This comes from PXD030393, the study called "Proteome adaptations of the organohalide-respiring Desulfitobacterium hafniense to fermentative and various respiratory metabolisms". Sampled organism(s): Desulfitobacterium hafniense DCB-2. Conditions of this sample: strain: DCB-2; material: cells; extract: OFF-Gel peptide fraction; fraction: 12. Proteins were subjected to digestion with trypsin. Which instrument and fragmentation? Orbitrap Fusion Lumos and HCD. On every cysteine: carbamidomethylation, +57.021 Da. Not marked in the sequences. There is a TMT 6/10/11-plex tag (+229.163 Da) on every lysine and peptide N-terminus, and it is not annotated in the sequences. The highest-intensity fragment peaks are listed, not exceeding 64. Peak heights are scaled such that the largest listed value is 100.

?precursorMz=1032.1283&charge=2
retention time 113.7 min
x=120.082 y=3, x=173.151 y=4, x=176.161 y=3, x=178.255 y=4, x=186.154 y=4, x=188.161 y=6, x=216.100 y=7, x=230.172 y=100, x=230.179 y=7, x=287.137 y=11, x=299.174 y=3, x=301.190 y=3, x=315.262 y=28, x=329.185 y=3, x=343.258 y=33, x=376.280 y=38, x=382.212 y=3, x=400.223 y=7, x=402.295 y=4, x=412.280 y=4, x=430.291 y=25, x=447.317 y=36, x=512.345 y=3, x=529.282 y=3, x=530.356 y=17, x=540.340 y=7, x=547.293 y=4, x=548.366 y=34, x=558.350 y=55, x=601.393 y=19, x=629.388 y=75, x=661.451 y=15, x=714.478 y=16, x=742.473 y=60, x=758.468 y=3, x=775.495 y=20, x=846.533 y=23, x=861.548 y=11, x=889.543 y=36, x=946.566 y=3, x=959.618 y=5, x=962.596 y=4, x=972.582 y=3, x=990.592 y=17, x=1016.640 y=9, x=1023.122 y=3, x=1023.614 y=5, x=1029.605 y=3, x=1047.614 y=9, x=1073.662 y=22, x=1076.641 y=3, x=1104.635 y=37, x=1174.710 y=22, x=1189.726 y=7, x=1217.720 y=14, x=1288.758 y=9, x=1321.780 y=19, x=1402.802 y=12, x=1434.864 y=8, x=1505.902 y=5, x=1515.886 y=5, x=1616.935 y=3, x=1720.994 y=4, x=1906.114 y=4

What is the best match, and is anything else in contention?
ISQALFTGGIANLTAK (0.99)

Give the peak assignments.
Imm-F 120.082 | internal SQ 216.100 | intact tag 230.172 | internal SQA 287.137 | internal IAN 299.174 | a1 315.262 | internal NLT 329.185 | b1 343.258 | y1 376.280 | internal SQAL 400.223 | a2 402.295 | b2-H2O 412.280 | b2 430.291 | y2 447.317 | a3 530.356 | b3-H2O 540.340 | y3 548.366 | b3 558.350 | a4 601.393 | b4 629.388 | y4 661.451 | a5 714.478 | b5 742.473 | y5-NH3 758.468 | y5 775.495 | y6 846.533 | a6 861.548 | b6 889.543 | y7 959.618 | a7 962.596 | b7-H2O 972.582 | b7 990.592 | y8 1016.640 | parent-H2O²⁺ 1023.122 | parent-NH3²⁺ 1023.614 | b8-H2O 1029.605 | b8 1047.614 | y9 1073.662 | a9 1076.641 | b9 1104.635 | y10 1174.710 | a10 1189.726 | b10 1217.720 | b11 1288.758 | y11 1321.780 | b12 1402.802 | y12 1434.864 | y13 1505.902 | b13 1515.886 | b14 1616.935 | y15 1720.994